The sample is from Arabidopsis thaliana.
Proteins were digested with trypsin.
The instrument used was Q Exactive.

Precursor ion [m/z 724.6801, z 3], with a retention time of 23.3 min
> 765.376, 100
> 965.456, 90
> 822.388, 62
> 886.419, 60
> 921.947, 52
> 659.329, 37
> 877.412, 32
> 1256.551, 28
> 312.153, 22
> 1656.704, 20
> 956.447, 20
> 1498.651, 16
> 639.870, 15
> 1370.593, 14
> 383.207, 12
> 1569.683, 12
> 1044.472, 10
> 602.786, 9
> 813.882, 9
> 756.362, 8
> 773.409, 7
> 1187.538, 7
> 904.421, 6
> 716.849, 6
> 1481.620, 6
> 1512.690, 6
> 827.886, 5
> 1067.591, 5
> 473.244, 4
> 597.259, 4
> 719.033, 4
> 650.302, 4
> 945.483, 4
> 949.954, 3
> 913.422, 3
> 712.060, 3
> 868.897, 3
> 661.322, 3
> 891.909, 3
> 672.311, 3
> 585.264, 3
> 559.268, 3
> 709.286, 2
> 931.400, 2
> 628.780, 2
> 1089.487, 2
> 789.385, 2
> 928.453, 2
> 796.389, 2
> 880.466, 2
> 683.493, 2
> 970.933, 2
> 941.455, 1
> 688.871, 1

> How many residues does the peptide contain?
Peptide length = 20 residues.

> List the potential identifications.
[+42.0106]-SISAQNPDISGDRQSGQDVR
How sure: 0.99
Next best: none close

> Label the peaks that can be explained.
312.153 b3-H2O, 473.244 y8++, 559.268 y10++, 602.786 y11++, 659.329 y12++, 661.322 y6, 716.849 y13++, 756.362 b14++, 765.376 y14++, 789.385 y7, 813.882 y15-NH3++, 822.388 y15++, 877.412 y16-H2O++, 886.419 y16++, 913.422 y17-NH3++, 921.947 y17++, 928.453 y8-NH3, 945.483 y8, 956.447 y18-H2O++, 965.456 y18++, 1187.538 y11-NH3, 1512.690 y14-NH3

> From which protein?
T-complex protein 1 subunit alpha (CCT1, P28769), residues 2 to 21; number of other genes with the same peptide: 1.

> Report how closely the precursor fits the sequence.
We calculate m/z 724.6807, so the error is -0.8 ppm.

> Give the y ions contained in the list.
y6, y7, y8, y10, y11, y12, y13, y14, y15, y16, y17 and y18.